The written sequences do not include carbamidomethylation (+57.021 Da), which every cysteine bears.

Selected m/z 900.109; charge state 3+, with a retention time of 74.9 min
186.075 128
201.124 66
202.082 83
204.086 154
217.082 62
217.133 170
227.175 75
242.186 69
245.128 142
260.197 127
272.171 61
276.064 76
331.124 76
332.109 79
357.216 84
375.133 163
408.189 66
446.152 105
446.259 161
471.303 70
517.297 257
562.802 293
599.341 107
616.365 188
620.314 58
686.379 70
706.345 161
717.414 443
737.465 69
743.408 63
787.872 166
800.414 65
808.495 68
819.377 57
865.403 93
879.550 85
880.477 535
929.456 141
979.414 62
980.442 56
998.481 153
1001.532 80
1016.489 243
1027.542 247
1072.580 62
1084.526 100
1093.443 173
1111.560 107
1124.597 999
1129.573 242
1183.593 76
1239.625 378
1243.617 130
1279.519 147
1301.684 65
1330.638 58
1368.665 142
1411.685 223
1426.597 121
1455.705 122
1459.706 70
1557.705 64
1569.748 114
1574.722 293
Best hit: IKDLESGGESINSEDPFYTVAGEIK, 0.99
Molecular formula: C118H184N28O44 | Intensity explained: 71% | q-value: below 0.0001 | Taxon: Nasonia vitripennis | Observed mass: 2697.305 Da | Residues the ladder does not order: I1-K2, L4-E5, G22-E23, I24-K25
Fragment assignments: 1124.597: y10; 880.477: y8; 717.414: y7; 1239.625: y11; 562.802: y10(2+); 1574.722: b15; 517.297: y5; 1027.542: y9; 1016.489: b10; 1129.573: b11; 616.365: y6; 217.133: int(PF-28); 446.259: y4; 998.481: b10-18; 1368.665: y12; 245.128: int(PF); 929.456: b9; 1243.617: b12; 260.197: y2; 1455.705: y13; 1569.748: y14; 1111.560: b11-18; 599.341: b5; 446.152: int(NSED); 357.216: b3; 202.082: int(NS); 332.109: int(SED); 331.124: int(NSE); 686.379: b6; 242.186: b2; 201.124: int(SI); 408.189: int(PFY); 800.414: b8; 1557.705: b15-17; 217.082: int(ES); 620.314: y11(2+); 1330.638: b13
Likely also present: CDVFWNCWNGEASR (2+, m/z 900.86): 276.064: b2; 375.133: b3; 819.377: y7; 1093.443: y9; 1279.519: y10; 1426.597: y11

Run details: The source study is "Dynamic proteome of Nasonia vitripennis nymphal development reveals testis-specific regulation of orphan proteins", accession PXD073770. Derived from Nasonia vitripennis. Enzyme used for proteolysis: trypsin. The experiment used Q Exactive HF as its mass spectrometer.